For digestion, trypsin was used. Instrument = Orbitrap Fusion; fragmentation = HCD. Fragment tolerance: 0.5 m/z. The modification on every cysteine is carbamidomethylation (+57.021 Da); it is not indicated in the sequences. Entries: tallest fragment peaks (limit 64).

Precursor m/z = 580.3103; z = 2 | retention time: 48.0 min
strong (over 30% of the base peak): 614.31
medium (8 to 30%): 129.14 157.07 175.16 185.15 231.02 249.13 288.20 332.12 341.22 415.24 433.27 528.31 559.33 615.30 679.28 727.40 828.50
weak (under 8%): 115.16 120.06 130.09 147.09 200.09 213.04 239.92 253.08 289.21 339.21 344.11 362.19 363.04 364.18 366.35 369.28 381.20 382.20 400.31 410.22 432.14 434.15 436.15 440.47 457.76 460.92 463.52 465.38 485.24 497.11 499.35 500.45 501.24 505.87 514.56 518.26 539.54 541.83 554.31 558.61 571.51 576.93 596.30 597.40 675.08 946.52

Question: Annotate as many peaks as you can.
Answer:
175.16,y_1
288.20,y_2
614.31,y_6
727.40,y_7
364.18,y_7^2
828.50,y_8
185.15,b_2
332.12,b_3
433.27,b_4
499.35,y_5-H2O
596.30,y_6-H2O
415.24,b_4-H2O
528.31,b_5-H2O
518.26,a_5
157.07,y_1-H2O or a_2
434.15,b_4 13C
615.30,y_6 13C

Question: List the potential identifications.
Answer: AIM(ox)TLPGGDLR (confidence 99%)

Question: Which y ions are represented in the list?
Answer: y1, y2, y6, y7 and y8.

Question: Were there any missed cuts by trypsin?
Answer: No site was missed.